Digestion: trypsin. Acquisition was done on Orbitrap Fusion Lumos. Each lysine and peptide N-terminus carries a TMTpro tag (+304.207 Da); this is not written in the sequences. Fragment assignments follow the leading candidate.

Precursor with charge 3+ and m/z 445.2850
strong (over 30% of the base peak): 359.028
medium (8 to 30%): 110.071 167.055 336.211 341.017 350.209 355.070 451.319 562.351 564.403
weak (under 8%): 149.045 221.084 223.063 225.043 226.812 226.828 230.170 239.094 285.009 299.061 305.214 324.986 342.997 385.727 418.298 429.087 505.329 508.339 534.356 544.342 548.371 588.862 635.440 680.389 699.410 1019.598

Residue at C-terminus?
Lysine, i.e. K.

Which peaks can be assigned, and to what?
immonium H 110.071 | tag ion 305.214 | b4²⁺ 350.209 | b5²⁺ 385.727 | b1 418.298 | y1 451.319 | b2 505.329 | a3 534.356 | b3-H2O 544.342 | b3 562.351 | y2 564.403 | y3 635.440 | b4 699.410

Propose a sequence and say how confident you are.
LSGHALK
Estimated confidence: high
Not ruled out: LSGHAIK - very low
The I/L forms fit the peaks equally well.

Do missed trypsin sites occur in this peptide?
Missed cleavages: none.